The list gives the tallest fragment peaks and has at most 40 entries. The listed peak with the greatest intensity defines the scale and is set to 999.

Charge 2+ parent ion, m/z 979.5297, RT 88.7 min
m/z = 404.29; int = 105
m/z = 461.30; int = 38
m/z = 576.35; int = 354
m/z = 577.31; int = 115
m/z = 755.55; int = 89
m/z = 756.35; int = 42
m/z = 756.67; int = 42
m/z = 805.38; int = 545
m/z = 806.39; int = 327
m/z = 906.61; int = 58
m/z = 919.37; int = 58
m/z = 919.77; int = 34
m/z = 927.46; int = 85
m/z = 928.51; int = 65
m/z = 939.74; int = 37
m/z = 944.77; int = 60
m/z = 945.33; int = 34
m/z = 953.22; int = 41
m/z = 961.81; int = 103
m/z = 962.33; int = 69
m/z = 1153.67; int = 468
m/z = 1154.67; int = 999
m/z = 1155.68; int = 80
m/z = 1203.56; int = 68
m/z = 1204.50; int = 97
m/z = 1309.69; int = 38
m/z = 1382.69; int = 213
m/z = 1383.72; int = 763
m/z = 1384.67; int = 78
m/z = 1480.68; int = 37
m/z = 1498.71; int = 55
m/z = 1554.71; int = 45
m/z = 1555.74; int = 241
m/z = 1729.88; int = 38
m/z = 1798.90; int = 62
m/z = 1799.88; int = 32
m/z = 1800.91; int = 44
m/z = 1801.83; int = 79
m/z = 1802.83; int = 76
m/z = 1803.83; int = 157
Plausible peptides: {"[TMTpro]-VGN[Deamidated]GGDPEGDIVLAALR": 0.90}
Modified residues: a TMTpro tag on the N-terminus and deamidation on N3 | Precursor error: +0.4 ppm | Intensity explained: 41% | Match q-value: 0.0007 | Stretches of unproven order: G4-D6, P7-E8, G9-D10, I11-R17
Fragment ions:
m/z = 404.29; int = 105; ann = b1
m/z = 461.30; int = 38; ann = b2
m/z = 576.35; int = 354; ann = b3
m/z = 577.31; int = 115; ann = ?
m/z = 755.55; int = 89; ann = y7
m/z = 756.35; int = 42; ann = ?
m/z = 756.67; int = 42; ann = ?
m/z = 805.38; int = 545; ann = b6
m/z = 806.39; int = 327; ann = b6 iso1
m/z = 906.61; int = 58; ann = ?
m/z = 919.37; int = 58; ann = ?
m/z = 919.77; int = 34; ann = ?
m/z = 927.46; int = 85; ann = y9
m/z = 928.51; int = 65; ann = y9 iso1
m/z = 939.74; int = 37; ann = ?
m/z = 944.77; int = 60; ann = ?
m/z = 945.33; int = 34; ann = ?
m/z = 953.22; int = 41; ann = ?
m/z = 961.81; int = 103; ann = ?
m/z = 962.33; int = 69; ann = ?
m/z = 1153.67; int = 468; ann = y11
m/z = 1154.67; int = 999; ann = ?
m/z = 1155.68; int = 80; ann = ?
m/z = 1203.56; int = 68; ann = b10
m/z = 1204.50; int = 97; ann = ?
m/z = 1309.69; int = 38; ann = ?
m/z = 1382.69; int = 213; ann = y14
m/z = 1383.72; int = 763; ann = ?
m/z = 1384.67; int = 78; ann = ?
m/z = 1480.68; int = 37; ann = y15-NH3
m/z = 1498.71; int = 55; ann = ?
m/z = 1554.71; int = 45; ann = y16
m/z = 1555.74; int = 241; ann = ?
m/z = 1729.88; int = 38; ann = ?
m/z = 1798.90; int = 62; ann = ?
m/z = 1799.88; int = 32; ann = ?
m/z = 1800.91; int = 44; ann = ?
m/z = 1801.83; int = 79; ann = ?
m/z = 1802.83; int = 76; ann = ?
m/z = 1803.83; int = 157; ann = ?

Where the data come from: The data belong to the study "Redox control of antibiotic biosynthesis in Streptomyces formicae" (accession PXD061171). Material from Streptomyces formicae was analysed. Experimental condition: material: whole-cell biomass; medium: SFM agar; time: 5 days growth. Enzymatic digestion was performed using trypsin. Tandem mass spectra were obtained on Orbitrap Eclipse by means of CID fragmentation. Low-resolution MS/MS; allow 0.5 m/z on fragment masses.